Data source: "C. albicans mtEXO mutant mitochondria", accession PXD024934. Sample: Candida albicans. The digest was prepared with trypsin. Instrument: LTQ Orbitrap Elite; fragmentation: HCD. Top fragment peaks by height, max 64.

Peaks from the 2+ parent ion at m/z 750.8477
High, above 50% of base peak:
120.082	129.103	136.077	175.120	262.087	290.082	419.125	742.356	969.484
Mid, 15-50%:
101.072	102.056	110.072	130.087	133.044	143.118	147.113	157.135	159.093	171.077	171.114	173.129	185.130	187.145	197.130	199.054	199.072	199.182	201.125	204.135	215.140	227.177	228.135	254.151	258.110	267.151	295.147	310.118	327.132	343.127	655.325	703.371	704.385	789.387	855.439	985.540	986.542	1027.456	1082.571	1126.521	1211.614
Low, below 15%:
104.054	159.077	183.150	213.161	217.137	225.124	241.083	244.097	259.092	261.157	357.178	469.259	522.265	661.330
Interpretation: C[+57.0215]EELNISGEFFR (high, 99%)
PTMs: carbamidomethylation on C1; Calculated monoisotopic mass: 1499.6715 Da; Precursor error: +6.2 ppm; Cleavages seen: 8 of 11; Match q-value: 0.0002; Neutral mass: 1499.681 Da; Residues whose order the peaks leave open: C1-E2, G8-E9
Fragment annotation: [(120.08, "Imm-F"), (742.36, "y6"), (290.08, "b2"), (969.48, "y8"), (419.13, "b3"), (175.12, "y1"), (262.09, "a2"), (855.44, "y7"), (1082.57, "y9"), (133.04, "a1"), (102.06, "Imm-E"), (1211.61, "y10"), (655.33, "y5"), (357.18, "int. ELN"), (469.26, "y3")]